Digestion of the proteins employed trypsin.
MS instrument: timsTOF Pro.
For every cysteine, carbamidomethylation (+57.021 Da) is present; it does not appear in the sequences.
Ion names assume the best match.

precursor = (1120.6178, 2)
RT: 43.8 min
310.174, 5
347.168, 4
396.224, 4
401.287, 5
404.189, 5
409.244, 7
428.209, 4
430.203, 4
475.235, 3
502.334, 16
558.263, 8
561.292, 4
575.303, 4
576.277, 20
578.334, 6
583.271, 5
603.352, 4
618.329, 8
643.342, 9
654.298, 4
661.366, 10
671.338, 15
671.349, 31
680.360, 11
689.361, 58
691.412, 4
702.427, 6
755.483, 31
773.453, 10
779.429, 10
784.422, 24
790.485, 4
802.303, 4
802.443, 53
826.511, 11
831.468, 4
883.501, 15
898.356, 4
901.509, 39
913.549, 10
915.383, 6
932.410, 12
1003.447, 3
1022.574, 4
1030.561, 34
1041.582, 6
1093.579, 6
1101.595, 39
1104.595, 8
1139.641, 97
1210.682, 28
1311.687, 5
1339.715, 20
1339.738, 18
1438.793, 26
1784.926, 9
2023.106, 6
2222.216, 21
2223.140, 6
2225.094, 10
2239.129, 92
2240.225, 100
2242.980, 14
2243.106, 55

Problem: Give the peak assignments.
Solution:
401.287,y3
502.334,y4
755.483,y7
826.511,y8
913.549,y9
1139.641,y11
1210.682,y12
1339.715,y13
1438.793,y14
883.501,y17^2
347.168,b3
475.235,b4
576.277,b5
689.361,b6
802.443,b7
901.509,b8
1030.561,b9
1101.595,b10
661.366,y13-H2O^2
2023.106,y19-H2O
558.263,b5-H2O
671.349,b6-H2O
784.422,b7-H2O
2240.225,precursor

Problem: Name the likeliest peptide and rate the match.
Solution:
  AQFQTLIVEAPESAPGVTLIR | high

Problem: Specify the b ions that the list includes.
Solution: b3, b4, b5, b6, b7, b8, b9 and b10.

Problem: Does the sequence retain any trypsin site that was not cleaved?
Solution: Missed sites: 0.

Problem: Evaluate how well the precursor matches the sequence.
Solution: The expected m/z is 1120.6179, making the error -0.1 ppm.